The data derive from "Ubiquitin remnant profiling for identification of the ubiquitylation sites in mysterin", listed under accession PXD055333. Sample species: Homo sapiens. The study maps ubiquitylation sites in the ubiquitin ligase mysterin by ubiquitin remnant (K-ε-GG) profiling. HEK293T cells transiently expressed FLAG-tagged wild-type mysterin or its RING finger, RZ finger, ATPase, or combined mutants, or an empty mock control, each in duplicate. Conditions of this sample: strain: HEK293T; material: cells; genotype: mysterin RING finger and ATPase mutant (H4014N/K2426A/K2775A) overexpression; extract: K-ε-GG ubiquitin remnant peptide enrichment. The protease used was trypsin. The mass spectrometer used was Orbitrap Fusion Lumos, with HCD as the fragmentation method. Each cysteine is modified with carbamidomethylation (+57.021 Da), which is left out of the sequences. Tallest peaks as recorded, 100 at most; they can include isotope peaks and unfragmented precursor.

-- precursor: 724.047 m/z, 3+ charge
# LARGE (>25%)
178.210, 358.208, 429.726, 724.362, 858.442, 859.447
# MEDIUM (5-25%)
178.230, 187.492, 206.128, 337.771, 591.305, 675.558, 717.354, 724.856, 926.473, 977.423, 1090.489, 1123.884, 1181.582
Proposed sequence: EFKEHIAASVSIPSEK[GG]QR
Confidence: low
Other candidates: -
Precursor neutral mass: 2169.119 Da
Peak labels: 429.726 = y6++, 591.305 = b11-H2O++, 858.442 = y6, 859.447 = y6 iso1, 926.473 = b8, 1181.582 = b11-H2O